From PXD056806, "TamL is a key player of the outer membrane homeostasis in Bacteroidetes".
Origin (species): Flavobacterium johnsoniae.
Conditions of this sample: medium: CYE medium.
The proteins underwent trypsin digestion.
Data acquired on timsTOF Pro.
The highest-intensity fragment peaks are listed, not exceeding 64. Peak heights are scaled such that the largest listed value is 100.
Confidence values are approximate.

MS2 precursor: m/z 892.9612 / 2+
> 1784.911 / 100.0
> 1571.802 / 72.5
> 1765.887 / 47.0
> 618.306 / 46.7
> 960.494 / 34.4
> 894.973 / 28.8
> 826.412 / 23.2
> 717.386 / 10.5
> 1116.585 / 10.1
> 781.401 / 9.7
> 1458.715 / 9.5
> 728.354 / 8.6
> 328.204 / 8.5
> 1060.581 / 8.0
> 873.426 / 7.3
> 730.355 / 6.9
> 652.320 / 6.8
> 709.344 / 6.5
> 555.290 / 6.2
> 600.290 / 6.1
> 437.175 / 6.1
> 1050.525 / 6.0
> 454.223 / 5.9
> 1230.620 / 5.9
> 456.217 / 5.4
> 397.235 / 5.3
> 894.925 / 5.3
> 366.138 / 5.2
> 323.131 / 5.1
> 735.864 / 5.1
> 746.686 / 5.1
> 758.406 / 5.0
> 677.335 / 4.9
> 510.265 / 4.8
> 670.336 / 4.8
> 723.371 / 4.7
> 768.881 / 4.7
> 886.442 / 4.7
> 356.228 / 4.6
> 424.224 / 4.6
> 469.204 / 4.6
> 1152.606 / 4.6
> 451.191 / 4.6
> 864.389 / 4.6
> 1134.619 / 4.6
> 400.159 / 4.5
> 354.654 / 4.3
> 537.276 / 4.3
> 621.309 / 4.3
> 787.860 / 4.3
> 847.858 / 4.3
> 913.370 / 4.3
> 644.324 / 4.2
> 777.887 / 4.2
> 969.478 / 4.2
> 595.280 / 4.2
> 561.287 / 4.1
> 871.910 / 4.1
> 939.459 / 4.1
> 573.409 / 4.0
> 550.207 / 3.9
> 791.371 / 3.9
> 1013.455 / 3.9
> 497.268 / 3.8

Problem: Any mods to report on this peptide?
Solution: The answer is no.

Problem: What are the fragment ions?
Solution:
1784.91	precursor
1571.80	y17
618.31	y6
960.49	y10
717.39	y7
1116.59	y12
1458.72	y16
555.29	b6
600.29	y6-H2O
1050.53	b12-H2O
1230.62	y13
886.44	y9-NH3
424.22	b5-NH3
537.28	b6-H2O
777.89	y17-NH3(2+)
969.48	b11
561.29	y5

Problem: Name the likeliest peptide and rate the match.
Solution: NVLGGNNGVGSVVGDLDAK (secure)

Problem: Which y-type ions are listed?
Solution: y5, y6, y7, y10, y12, y13, y16 and y17.

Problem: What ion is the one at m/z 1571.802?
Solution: You are looking at y17 at m/z 1571.802, which corresponds to the last 17 residues (LGGNNGVGSVVGDLDAK), charge 1+.

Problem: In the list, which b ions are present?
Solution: b6 and b11.

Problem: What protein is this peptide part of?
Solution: Zinc protease (SAMN05444388_1068, A0A1M5PRW3), residues 685 to 703.